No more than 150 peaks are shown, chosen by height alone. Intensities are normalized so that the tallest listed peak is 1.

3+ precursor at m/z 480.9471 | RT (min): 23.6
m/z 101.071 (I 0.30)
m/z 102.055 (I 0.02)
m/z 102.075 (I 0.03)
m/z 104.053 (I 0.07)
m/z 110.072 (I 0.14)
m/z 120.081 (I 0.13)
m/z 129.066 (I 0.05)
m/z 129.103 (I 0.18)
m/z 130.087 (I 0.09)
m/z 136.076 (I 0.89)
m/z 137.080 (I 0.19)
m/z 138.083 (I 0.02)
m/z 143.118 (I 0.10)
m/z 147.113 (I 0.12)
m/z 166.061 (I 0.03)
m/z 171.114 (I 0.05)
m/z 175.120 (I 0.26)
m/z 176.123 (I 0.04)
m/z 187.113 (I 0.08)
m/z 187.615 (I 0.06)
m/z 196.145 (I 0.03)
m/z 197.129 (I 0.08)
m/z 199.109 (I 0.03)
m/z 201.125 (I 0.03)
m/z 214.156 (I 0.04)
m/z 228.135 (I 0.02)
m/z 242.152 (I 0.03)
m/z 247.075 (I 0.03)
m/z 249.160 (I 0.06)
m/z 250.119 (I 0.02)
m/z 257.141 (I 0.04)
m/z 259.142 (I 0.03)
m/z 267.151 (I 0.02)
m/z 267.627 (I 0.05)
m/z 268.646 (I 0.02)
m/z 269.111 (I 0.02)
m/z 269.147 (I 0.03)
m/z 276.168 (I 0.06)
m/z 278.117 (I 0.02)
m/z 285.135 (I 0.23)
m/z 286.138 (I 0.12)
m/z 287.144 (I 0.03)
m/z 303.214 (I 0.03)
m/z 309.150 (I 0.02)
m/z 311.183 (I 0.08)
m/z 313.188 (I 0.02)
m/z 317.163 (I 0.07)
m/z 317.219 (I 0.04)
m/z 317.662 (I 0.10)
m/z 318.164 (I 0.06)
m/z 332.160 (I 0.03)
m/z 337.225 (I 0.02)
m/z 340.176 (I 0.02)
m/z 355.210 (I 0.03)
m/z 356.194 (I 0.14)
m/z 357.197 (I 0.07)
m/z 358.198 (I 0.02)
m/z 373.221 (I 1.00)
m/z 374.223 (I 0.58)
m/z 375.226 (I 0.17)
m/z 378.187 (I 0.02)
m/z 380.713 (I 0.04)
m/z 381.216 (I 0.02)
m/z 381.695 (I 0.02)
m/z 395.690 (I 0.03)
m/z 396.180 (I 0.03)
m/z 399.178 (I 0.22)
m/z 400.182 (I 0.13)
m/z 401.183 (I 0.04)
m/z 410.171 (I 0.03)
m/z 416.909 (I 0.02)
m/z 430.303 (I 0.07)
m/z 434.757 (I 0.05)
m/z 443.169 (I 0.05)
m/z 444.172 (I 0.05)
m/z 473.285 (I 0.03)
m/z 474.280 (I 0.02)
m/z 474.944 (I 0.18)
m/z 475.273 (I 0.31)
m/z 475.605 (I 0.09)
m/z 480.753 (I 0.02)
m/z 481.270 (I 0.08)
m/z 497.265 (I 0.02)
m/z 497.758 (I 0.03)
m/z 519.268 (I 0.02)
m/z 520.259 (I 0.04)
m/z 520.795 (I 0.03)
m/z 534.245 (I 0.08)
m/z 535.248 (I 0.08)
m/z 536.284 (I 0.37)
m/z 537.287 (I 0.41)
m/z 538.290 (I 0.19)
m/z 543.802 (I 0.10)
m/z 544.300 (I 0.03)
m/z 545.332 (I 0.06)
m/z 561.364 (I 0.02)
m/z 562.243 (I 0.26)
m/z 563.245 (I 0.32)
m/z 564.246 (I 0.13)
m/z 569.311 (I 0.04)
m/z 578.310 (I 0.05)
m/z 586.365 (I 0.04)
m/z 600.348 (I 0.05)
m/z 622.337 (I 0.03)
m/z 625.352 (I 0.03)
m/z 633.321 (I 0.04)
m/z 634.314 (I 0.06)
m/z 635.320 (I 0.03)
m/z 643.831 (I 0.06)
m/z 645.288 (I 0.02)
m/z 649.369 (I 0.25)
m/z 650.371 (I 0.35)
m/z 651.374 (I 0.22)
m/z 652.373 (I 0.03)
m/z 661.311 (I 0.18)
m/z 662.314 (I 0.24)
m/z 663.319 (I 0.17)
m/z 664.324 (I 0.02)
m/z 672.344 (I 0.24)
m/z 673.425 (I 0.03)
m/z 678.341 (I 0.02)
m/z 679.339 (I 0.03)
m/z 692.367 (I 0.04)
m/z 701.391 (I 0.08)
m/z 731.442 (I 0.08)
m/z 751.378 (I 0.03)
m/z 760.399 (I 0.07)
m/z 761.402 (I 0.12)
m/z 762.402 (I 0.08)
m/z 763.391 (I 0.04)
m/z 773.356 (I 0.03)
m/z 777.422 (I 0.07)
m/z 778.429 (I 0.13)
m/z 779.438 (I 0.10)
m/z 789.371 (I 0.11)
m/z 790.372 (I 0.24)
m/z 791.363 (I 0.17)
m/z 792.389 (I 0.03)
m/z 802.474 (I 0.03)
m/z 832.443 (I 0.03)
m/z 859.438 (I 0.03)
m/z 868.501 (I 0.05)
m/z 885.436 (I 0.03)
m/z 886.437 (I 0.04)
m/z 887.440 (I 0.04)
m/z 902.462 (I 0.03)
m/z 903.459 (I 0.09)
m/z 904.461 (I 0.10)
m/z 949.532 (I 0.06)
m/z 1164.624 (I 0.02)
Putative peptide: QILHFEKDIGIK (0.99)
Molecular formula: C67H109N17O18 | Monoisotopic mass: 1439.8136 Da | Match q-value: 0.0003 | Source protein: Conserved hypothetical membrane related protein (MMP1234, Q6LXW2) | Observed mass: 1439.819 Da | Residues whose order the peaks leave open: Q1-I2, G10-I11
Annotation: 101.071 = a1; 102.055 = E immonium; 102.075 = a1 isotope; 110.072 = H immonium; 120.081 = F immonium; 129.103 = y1-H2O; 130.087 = y1-NH3; 147.113 = y1; 214.156 = a2; 242.152 = b2; 311.183 = b5-H2O++; 317.219 = y3; 337.225 = b3-H2O; 430.303 = y4; 474.280 = b4-H2O; 474.944 = p-H2O+++; 475.273 = y8++; 497.265 = b8-H2O++; 497.758 = b8-NH3++; 543.802 = y9++; 544.300 = y9++ isotope; 545.332 = y5; 600.348 = y10++; 622.337 = b5-NH3; 673.425 = y6; 751.378 = b6-NH3; 802.474 = y7; 949.532 = y8; 1164.624 = b10-NH3
Looks chimeric with: FHNYVQLYPTR (3+, m/z 479.92): 175.120 = y1; 276.168 = y2; 285.135 = b2; 373.221 = y3; 399.178 = b3; 536.284 = y4; 562.243 = b4; 649.369 = y5; 661.311 = b5; 789.371 = b6

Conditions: The study's record names Nitratidesulfovibrio vulgaris str. Hildenborough and Methanococcus maripaludis S2. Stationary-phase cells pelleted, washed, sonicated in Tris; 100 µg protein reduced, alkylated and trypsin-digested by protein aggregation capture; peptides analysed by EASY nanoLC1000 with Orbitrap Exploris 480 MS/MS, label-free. Recorded for this sample: treatment: monoculture; material: whole cells; medium: CCMA medium, anaerobic, 37 °C; time: stationary phase. Proteins were cut into peptides with trypsin. Fragment spectra were generated by HCD and measured on Orbitrap Exploris 480.